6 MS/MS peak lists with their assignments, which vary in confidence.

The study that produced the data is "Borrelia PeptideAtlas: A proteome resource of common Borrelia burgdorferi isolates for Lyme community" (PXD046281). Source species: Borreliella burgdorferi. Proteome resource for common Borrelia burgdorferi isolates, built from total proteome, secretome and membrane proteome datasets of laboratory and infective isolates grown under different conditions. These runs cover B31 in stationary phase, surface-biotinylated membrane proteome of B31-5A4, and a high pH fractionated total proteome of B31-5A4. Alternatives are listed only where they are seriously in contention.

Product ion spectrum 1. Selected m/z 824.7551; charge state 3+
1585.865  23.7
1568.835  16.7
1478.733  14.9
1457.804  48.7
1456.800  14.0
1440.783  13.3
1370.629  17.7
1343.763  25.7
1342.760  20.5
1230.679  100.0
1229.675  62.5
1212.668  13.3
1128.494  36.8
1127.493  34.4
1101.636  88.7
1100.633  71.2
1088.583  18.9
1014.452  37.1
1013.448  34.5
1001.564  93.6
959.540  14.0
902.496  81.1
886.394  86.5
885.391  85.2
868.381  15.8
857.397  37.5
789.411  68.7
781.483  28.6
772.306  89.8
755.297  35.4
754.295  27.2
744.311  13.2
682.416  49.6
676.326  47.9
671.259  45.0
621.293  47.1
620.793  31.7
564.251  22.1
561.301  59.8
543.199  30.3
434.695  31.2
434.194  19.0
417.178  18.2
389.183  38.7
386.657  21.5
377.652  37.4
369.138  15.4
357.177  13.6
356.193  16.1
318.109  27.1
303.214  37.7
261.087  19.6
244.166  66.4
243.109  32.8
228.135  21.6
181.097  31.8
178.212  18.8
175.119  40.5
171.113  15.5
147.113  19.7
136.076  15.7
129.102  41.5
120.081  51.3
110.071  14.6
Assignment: no confident match

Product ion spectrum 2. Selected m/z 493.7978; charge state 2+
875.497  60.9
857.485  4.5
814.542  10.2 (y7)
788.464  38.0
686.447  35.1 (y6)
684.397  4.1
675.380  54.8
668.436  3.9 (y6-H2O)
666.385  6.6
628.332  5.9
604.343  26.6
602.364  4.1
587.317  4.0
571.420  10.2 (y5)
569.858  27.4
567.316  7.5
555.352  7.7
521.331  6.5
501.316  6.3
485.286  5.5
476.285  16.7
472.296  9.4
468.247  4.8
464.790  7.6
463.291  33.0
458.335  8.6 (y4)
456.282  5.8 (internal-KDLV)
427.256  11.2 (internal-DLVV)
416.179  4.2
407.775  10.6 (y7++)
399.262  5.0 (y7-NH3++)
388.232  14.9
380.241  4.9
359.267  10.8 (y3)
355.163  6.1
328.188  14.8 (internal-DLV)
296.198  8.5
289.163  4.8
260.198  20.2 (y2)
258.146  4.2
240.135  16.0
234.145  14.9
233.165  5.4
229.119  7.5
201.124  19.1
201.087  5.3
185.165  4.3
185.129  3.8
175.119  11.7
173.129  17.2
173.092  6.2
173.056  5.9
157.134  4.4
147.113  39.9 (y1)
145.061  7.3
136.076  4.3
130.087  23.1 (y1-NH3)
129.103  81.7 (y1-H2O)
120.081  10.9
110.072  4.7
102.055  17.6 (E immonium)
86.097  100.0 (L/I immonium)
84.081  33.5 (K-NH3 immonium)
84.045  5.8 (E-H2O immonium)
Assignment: [Acetyl]-EKDLVVIK picked at isotope +1
Assignment confidence: high
Alternatives: none
Theoretical neutral mass: 984.5855 Da; Stretches of unproven order: none

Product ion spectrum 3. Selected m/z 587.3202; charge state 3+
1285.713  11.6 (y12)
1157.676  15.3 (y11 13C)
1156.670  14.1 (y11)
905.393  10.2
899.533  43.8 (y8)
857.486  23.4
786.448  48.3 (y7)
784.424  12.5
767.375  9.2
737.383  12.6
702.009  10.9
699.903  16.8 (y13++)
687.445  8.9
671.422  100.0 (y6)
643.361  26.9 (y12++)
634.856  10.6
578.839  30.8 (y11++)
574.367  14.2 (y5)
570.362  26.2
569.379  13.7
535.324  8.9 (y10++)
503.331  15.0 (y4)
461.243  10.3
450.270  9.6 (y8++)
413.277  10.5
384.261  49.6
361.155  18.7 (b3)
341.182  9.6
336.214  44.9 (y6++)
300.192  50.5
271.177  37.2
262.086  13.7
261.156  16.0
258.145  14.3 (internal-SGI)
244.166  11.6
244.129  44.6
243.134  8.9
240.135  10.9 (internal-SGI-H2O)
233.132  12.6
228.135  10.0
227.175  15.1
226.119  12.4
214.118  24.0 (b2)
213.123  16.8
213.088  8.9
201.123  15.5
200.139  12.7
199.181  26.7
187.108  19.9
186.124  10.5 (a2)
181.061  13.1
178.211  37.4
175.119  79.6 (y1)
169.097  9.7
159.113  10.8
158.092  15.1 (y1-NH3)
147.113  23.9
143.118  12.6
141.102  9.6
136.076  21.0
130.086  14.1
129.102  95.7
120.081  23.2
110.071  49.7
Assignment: VNM[Oxidation]IESGIIDPAKVTR picked at isotope +1
Assignment confidence: very high
Alternatives: none
Theoretical neutral mass: 1757.9346 Da; Stretches of unproven order: V1-N2, G7-I8, K13-T15

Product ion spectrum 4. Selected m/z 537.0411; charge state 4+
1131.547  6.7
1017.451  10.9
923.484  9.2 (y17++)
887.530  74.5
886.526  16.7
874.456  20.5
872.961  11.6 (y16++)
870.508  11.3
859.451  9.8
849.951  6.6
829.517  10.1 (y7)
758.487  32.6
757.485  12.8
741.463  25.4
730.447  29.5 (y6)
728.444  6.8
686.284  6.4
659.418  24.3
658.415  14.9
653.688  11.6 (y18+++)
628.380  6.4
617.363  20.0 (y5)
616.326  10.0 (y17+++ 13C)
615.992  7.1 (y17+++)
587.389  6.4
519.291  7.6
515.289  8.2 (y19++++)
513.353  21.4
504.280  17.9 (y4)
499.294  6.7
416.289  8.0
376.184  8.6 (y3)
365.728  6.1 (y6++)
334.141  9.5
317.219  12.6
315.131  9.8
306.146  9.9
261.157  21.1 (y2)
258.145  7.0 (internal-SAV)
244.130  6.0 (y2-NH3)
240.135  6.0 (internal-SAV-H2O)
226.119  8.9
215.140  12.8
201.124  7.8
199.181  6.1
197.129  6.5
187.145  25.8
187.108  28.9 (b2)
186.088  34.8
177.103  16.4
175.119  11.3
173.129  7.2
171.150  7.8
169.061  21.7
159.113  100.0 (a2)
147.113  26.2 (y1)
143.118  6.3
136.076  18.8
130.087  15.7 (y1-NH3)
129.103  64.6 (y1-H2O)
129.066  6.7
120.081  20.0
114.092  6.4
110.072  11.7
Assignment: SVLTGN[Deamidated]DKIDNSAVLIKDNK
Assignment confidence: low
Alternatives: SVLTGNDKIDN[Deamidated]SAVLIKDNK (low)
The fragments leave the site open.

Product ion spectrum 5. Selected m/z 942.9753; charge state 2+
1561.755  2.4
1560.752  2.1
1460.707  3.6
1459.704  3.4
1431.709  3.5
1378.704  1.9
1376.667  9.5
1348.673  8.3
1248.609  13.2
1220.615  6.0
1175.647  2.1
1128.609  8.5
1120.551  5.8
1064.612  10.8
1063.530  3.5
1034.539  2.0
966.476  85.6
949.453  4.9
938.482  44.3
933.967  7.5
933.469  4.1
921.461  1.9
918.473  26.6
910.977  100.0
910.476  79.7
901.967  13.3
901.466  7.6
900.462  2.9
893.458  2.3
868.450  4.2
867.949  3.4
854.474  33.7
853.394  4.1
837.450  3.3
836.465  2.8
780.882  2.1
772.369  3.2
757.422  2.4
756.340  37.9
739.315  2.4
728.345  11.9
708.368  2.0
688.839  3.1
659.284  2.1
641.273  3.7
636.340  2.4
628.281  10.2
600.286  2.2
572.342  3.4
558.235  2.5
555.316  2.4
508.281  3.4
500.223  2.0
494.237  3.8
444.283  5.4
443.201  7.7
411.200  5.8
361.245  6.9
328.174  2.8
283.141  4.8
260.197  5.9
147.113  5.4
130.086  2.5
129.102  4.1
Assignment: not identified

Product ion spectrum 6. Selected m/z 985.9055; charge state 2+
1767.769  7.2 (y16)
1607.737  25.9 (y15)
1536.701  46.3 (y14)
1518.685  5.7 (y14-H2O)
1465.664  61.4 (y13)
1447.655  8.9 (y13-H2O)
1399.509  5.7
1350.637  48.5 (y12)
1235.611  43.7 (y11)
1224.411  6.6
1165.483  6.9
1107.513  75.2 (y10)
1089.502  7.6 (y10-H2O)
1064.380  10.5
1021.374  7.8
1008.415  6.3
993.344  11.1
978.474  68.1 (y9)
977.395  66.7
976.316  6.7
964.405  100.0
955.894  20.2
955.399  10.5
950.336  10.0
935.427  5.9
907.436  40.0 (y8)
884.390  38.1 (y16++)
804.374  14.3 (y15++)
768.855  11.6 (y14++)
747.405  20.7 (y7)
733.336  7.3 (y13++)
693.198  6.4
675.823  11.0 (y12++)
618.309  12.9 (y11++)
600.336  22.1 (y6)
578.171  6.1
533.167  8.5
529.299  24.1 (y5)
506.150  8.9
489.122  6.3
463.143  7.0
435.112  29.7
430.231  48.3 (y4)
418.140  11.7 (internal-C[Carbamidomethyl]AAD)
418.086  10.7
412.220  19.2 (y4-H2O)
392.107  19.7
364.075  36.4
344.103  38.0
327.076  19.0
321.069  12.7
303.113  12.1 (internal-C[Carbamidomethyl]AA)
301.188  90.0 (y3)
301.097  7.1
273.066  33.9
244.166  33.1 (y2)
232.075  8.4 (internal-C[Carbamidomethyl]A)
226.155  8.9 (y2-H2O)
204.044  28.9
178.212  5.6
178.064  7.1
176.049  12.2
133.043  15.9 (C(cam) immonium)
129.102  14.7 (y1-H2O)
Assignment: [Acetyl]-C[Carbamidomethyl]C[Carbamidomethyl]AADDKEAC[Carbamidomethyl]FAVEGPK picked at isotope +1
Assignment confidence: very high
Alternatives: none
Theoretical neutral mass: 1968.8016 Da; Stretches of unproven order: P16-K17